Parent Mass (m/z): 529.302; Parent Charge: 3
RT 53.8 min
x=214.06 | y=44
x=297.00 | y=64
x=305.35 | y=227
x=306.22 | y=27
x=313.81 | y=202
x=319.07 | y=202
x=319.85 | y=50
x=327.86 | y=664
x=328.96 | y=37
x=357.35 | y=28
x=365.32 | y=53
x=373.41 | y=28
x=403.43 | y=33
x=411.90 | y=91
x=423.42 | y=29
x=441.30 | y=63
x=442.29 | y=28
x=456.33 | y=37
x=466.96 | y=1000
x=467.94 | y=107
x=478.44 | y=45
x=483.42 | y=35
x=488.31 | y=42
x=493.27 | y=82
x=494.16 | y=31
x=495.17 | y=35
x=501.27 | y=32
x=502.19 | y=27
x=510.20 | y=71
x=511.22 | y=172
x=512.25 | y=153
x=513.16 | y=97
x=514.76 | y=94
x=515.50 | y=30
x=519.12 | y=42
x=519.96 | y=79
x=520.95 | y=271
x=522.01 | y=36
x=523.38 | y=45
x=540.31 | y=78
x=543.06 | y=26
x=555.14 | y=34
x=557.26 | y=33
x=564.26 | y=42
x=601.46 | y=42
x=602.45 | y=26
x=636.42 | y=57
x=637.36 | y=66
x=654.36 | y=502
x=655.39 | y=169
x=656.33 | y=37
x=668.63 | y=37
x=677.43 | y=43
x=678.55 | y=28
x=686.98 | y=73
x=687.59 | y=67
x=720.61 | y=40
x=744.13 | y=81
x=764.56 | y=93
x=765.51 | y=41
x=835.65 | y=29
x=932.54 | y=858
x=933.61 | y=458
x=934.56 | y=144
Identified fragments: 214.06 b2 | 327.86 b6^2 | 373.41 y3 | 411.90 b8^2 | 456.33 b4 | 466.96 y8^2 | 488.31 y4 | 493.27 b9^2 | 601.46 y5 | 637.36 b6-NH3 | 654.36 b6 | 655.39 b6 13C | 686.98 y12^2 | 744.13 y13^2 | 764.56 y6 | 765.51 y6 13C | 932.54 y8 | 933.61 y8 13C
Top hit: VNKNPTPAYLDLLK
Match probability: 0.99
Formula: C73H120N18O21 | Explained intensity: 58% | Cleavages seen: 8 of 13 | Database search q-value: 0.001 | Residues whose order the peaks leave open: K3-N4, P5-T6, P7-A8, L12-K14

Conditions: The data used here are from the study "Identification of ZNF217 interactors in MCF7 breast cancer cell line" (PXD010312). Sampled organism(s): Homo sapiens. Sample details: strain: MCF7; material: cells; treatment: pull-down with anti-ZNF217 antibody (RIME). Proteolysis: trypsin. Acquisition details: instrument LTQ Orbitrap, fragmentation CID. Expect fragment mass errors of up to 0.5 m/z.